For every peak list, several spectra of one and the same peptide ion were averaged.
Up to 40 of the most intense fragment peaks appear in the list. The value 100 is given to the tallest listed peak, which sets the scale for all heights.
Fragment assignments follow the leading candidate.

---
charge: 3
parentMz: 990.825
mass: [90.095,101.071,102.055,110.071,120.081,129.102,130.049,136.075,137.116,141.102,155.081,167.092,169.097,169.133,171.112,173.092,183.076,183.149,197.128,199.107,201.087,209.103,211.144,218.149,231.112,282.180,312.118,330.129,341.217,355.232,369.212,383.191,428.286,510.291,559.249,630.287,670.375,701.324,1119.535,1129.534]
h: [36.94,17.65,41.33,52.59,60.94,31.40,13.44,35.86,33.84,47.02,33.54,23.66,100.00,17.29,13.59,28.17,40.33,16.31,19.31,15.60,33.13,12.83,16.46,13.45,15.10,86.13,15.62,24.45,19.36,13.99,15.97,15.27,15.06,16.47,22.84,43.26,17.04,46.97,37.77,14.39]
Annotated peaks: 101.07 immonium Q, 102.06 a1, 110.07 immonium H, 120.08 immonium F, 129.10 y1-H2O, 173.09 a2, 183.08 b2-H2O, 201.09 b2, 218.15 y2, 282.18 internal AIP, 312.12 b3-H2O, 330.13 b3, 369.21 internal PTGI, 1119.54 y9
ID: EAEFPTGIMLEQHAIAIPH[Carbamidomethyl]CEAIH[Carbamidomethyl]AK - very weak; alternatively EAEFPTGIMLEQHAIAIPH[Carbamidomethyl]CE[Carbamidomethyl]AIHAK - very weak; alternatively EAEFPTGIMLEQHAIAIPHCE[Carbamidomethyl]AIH[Carbamidomethyl]AK - very weak
The doubt is over which residue is modified.

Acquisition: Source organism: Escherichia coli. Fragmentation type: HCD.